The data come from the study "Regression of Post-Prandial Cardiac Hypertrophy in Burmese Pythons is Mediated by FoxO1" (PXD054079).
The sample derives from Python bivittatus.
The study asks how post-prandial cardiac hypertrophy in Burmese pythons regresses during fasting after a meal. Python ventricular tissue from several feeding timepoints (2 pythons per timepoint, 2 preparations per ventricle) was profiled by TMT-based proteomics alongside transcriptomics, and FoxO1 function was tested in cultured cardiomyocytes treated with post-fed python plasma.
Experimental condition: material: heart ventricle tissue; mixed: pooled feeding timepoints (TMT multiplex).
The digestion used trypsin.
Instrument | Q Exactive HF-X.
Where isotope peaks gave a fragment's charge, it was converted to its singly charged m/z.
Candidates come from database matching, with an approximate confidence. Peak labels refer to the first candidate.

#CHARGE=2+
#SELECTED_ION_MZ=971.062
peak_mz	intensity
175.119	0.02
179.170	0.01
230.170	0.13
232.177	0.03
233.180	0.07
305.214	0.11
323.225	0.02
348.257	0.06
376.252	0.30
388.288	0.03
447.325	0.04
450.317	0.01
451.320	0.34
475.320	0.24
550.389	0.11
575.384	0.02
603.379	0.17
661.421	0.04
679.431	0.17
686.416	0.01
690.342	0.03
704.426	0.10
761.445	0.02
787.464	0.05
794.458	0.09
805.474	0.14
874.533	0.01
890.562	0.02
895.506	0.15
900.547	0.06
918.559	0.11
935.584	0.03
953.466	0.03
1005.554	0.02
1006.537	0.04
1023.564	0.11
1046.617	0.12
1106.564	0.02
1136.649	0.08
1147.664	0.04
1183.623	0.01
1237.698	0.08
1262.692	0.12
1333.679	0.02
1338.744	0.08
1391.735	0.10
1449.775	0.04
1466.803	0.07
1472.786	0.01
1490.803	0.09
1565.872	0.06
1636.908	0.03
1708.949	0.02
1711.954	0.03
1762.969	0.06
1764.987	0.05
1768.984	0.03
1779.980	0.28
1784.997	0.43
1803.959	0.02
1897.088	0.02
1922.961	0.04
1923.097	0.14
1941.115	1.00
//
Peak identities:
m/z 451.320: y1 +K(tmtpro)
m/z 550.389: y2 +V
m/z 679.431: y3 +E
m/z 794.458: y4 +D
m/z 895.506: y5 +T
m/z 1023.564: y6 +Q
m/z 1136.649: y7 +L
m/z 1237.698: y8 +T
m/z 1338.744: y9 +T
m/z 1466.803: y10 +Q
m/z 1565.872: y11 +V
m/z 376.252: b1 +(tmtpro)-A
m/z 475.320: b2 +V
m/z 603.379: b3 +Q
m/z 704.426: b4 +T
m/z 805.474: b5 +T
m/z 918.559: b6 +L
m/z 1046.617: b7 +Q
m/z 1147.664: b8 +T
m/z 1262.692: b9 +D
m/z 1391.735: b10 +E
m/z 1490.803: b11 +V
m/z 661.421: y3-H2O
m/z 1005.554: y6-H2O
m/z 1006.537: y6-NH3
m/z 1449.775: y10-NH3
m/z 686.416: b4-H2O
m/z 787.464: b5-H2O
m/z 900.547: b6-H2O
m/z 1472.786: b11-H2O
m/z 348.257: a1
m/z 447.325: a2
m/z 575.384: a3
m/z 890.562: a6
m/z 1941.115: precursor
m/z 305.214: intact tag
Top candidate: (tmtpro)-AVQTTLQTDEVK(tmtpro), almost certain
PTMs: a TMTpro tag on the N-terminus and a TMTpro tag on K12; Intensity explained: 73%; Species: Python bivittatus; Order not fixed by the main ion series: none